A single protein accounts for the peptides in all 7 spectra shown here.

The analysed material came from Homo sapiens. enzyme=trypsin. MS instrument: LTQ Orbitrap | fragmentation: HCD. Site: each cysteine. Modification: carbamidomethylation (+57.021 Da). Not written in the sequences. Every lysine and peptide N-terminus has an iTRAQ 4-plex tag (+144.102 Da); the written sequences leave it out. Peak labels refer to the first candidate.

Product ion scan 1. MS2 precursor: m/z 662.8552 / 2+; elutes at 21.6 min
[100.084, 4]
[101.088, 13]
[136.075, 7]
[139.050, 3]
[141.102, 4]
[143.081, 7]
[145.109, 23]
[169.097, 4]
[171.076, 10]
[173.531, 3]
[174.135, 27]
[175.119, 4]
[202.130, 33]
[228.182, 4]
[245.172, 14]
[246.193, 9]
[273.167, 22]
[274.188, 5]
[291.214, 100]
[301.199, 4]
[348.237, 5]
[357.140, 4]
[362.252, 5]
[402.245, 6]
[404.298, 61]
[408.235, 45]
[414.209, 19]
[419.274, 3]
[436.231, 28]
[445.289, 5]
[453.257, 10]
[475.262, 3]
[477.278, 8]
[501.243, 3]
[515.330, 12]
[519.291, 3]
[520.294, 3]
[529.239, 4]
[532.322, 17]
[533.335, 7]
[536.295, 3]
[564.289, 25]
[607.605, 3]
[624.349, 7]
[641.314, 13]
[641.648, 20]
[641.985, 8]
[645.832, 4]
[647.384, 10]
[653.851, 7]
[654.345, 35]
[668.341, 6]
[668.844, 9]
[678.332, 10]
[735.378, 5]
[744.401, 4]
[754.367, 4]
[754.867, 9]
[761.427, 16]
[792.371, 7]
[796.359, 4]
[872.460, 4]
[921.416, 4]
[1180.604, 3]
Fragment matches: y1 +K at 291.214, y2 +I at 404.298, y3 +E at 533.335, y4 +N at 647.384, y5 +N at 761.427, b1 +G at 202.130, b2 +A at 273.167, b3 +Y at 436.231, b4 +Q at 564.289, b5 +N at 678.332, b6 +N at 792.371, b7 +E at 921.416, y1-NH3 at 274.188, y3-H2O at 515.330, y5-NH3 at 744.401, y6-NH3 at 872.460, a1 at 174.135, a2 at 245.172, a3 at 408.235, a4 at 536.295, precursor-H2O²⁺ at 653.851, precursor-NH3²⁺ at 654.345, immonium Y at 136.075, tag ion at 145.109
Shortlist: {"GAYQNNEIK": "confident, 99%"}

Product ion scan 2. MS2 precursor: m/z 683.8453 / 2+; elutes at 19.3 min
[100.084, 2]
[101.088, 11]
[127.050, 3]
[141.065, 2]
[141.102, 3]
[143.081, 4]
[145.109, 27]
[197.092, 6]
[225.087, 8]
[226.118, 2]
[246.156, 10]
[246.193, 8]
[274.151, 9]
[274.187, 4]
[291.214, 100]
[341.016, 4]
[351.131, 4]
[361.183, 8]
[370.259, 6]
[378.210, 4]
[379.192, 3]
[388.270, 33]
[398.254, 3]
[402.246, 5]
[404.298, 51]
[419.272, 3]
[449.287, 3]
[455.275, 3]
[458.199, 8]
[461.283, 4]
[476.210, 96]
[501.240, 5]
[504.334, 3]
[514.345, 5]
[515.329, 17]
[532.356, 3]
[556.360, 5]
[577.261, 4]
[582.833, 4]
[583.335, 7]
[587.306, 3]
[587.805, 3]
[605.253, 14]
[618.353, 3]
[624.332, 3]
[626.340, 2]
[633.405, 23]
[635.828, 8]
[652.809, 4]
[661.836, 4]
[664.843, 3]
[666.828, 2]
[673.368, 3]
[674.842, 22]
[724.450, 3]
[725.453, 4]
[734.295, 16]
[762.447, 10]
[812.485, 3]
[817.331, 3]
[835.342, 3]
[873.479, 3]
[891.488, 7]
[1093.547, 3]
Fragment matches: y1 +K at 291.214, y2 +I at 404.298, y3 +Q at 532.356, y4 +T at 633.405, y5 +E at 762.447, y6 +E at 891.488, y8 +SD at 1093.547, b1 +E at 274.151, b2 +S at 361.183, b3 +D at 476.210, b4 +E at 605.253, b5 +E at 734.295, b6 +T at 835.342, y1-NH3 at 274.187, y3-H2O at 514.345, y3-NH3 at 515.329, y6-H2O at 873.479, b3-H2O at 458.199, b6-H2O at 817.331, a1 at 246.156, a4 at 577.261, precursor-H2O²⁺ at 674.842, tag ion at 145.109
Shortlist: {"ESDEETQIK": "fairly confident, 90%"}

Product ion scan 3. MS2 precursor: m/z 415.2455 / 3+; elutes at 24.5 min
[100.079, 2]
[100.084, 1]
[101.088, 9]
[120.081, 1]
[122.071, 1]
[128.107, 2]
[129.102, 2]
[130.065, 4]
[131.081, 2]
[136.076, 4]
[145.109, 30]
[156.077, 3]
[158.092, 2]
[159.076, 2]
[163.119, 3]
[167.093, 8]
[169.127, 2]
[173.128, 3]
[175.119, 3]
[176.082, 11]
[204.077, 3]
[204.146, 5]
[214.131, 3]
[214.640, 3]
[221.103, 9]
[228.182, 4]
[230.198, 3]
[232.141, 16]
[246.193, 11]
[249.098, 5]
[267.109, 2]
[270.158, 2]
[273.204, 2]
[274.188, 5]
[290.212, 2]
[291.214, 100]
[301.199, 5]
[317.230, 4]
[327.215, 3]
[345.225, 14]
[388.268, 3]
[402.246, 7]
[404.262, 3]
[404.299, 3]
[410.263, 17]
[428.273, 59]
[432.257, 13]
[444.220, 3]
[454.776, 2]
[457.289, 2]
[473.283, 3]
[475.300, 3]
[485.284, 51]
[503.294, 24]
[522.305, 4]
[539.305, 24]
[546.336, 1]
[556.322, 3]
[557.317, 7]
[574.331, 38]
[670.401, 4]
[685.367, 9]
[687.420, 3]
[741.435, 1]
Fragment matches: y1 +K at 291.214, y2 +H at 428.273, y2²⁺ at 214.640, y3 +E at 557.317, y4 +L at 670.401, y5 +A at 741.435, b1 +S at 232.141, b2 +I at 345.225, b3 +S at 432.257, b4 +A at 503.294, b5 +A at 574.331, b6 +L at 687.420, y1-H2O at 273.204, y1-NH3 at 274.188, y2-H2O at 410.263, y3-H2O at 539.305, y3-H2O²⁺ at 270.158, b2-H2O at 327.215, b4-H2O at 485.284, b5-H2O at 556.322, a1 at 204.146, a2 at 317.230, a3 at 404.262, a4 at 475.300, a5 at 546.336, internal SA-CO at 131.081, internal SA at 159.076, internal EH-H2O at 249.098, internal EH at 267.109, tag ion at 145.109
Shortlist: {"SISAALEHK": "confident, 99%"}

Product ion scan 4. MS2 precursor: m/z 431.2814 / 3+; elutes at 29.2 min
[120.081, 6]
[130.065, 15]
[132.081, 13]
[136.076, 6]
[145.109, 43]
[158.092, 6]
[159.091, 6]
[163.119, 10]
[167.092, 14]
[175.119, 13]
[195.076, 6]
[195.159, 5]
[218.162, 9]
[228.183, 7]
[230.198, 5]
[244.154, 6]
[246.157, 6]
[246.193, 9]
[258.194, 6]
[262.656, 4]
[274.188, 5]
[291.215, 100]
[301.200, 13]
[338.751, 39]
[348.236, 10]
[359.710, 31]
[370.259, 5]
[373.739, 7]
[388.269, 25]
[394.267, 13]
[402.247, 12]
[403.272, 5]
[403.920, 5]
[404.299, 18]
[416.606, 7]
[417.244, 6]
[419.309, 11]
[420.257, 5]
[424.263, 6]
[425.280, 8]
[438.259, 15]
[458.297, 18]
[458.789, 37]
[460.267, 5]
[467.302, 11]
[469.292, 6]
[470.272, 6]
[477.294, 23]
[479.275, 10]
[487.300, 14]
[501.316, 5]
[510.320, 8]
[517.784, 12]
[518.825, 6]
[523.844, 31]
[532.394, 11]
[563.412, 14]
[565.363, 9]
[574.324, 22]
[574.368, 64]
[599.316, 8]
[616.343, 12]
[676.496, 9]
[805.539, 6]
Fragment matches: y1 +K at 291.215, y2 +K at 563.412, y3 +L at 676.496, y3²⁺ at 338.751, y4 +E at 805.539, y4²⁺ at 403.272, y5²⁺ +Q at 467.302, y6²⁺ +L at 523.844, b1 +T at 246.157, b3 +LQ at 487.300, b4 +E at 616.343, b6²⁺ +LK at 501.316, y1-NH3 at 274.188, y4-H2O²⁺ at 394.267, y5-H2O²⁺ at 458.297, y5-NH3²⁺ at 458.789, b3-H2O at 469.292, b3-NH3 at 470.272, b4-NH3 at 599.316, a1 at 218.162, precursor-H2O³⁺ at 425.280, tag ion at 145.109
Shortlist: {"TLQELKK": "confident, 98%"}

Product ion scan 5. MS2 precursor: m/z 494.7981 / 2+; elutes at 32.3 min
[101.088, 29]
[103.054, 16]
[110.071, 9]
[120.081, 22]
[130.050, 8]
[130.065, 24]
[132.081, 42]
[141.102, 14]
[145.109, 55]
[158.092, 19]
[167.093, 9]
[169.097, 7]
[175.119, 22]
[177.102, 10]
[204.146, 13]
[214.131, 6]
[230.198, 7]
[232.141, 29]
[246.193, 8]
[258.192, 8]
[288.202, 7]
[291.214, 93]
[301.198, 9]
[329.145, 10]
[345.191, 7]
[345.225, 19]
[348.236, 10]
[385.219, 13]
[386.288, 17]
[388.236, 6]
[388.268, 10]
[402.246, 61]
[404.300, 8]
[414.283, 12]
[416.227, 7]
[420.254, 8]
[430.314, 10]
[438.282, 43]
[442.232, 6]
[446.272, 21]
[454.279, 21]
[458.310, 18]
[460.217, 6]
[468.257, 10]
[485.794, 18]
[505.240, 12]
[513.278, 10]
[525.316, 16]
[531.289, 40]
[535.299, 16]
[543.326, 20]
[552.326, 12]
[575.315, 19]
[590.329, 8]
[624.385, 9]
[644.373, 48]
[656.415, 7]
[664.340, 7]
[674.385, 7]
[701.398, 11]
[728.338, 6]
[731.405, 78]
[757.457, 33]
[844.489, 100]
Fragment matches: y1 +R at 175.119, y2 +G at 232.141, y4 +LT at 446.272, y5 +E at 575.315, y6 +V at 674.385, y7 +G at 731.405, b1 +I at 258.192, b3 +GV at 414.283, b4 +E at 543.326, b5 +L at 656.415, b6 +T at 757.457, y1-NH3 at 158.092, y2-H2O at 214.131, b4-H2O at 525.316, a1 at 230.198, a3 at 386.288, precursor-H2O²⁺ at 485.794, tag ion at 145.109
Shortlist: {"IGVELTGR": "fairly confident, 95%"}
Probably co-isolated: SILENLR (2+, m/z 494.80): y2 at 288.202, b2 at 345.225, y3 at 402.246, b3 at 458.310, y4 at 531.289, y5 at 644.373, b5 at 701.398

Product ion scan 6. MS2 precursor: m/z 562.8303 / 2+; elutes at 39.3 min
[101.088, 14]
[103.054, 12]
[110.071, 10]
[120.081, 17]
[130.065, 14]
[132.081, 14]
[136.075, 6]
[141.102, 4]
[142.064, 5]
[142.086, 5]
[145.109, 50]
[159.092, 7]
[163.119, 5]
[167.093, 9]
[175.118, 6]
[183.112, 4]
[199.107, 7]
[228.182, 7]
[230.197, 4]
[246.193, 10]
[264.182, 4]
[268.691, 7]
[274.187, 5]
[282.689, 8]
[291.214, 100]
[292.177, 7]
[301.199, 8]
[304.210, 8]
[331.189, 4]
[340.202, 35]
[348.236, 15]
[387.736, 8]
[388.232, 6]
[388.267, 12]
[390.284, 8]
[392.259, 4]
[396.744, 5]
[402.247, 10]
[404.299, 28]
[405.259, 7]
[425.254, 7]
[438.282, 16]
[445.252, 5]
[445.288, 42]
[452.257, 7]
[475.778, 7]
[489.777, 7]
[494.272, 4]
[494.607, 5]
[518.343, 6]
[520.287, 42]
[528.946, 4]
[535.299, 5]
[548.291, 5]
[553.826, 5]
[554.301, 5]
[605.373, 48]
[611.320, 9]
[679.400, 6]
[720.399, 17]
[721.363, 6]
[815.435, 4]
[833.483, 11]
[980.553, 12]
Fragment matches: y1 +K at 291.214, y2 +I at 404.299, y3 +N at 518.343, y4 +S at 605.373, y5 +D at 720.399, y6 +L at 833.483, b1 +F at 292.177, b2 +L at 405.259, b3 +D at 520.287, b5 +SN at 721.363, y1-NH3 at 274.187, a1 at 264.182, precursor-H2O²⁺ at 553.826, immonium F at 120.081, tag ion at 145.109
Shortlist: {"FLDSNIK": "confident, 99%"}

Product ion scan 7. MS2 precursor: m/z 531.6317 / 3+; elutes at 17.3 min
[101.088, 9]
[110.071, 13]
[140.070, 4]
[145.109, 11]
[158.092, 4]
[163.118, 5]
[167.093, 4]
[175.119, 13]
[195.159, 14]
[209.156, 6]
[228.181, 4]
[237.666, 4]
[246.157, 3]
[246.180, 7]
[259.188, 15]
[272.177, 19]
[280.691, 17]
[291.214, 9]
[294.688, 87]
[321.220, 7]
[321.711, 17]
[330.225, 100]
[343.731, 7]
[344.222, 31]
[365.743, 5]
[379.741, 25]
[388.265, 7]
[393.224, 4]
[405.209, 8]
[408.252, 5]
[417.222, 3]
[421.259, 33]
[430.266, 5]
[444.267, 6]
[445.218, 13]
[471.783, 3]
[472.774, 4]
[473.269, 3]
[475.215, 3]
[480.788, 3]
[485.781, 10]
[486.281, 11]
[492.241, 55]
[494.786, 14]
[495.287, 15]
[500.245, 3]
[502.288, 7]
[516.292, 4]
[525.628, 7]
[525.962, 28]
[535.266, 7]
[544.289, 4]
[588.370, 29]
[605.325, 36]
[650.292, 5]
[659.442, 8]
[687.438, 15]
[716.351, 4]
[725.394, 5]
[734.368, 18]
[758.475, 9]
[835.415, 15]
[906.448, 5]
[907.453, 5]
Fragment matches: y1 +R at 175.119, y3 +TE at 405.209, y4 +S at 492.241, y5 +I at 605.325, y6 +E at 734.368, y7 +T at 835.415, y8 +A at 906.448, b1²⁺ +K at 209.156, b2²⁺ +G at 237.666, b3 +N at 588.370, b3²⁺ at 294.688, b4 +V at 687.438, b4²⁺ at 344.222, b5 +A at 758.475, b5²⁺ at 379.741, b6²⁺ +T at 430.266, b7²⁺ +E at 494.786, y1-NH3 at 158.092, y4-NH3 at 475.215, y6-H2O at 716.351, y8-NH3²⁺ at 445.218, b6-H2O²⁺ at 421.259, b7-H2O²⁺ at 485.781, a4 at 659.442, precursor-H2O³⁺ at 525.628, tag ion at 145.109, b7-H2O²⁺ iso1 at 486.281, b7²⁺ iso1 at 495.287, y8 iso1 at 907.453
Shortlist: {"KGNVATEISTER": "confident, 99%"}

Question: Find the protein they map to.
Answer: Apolipoprotein B-100 (APOB, P04114).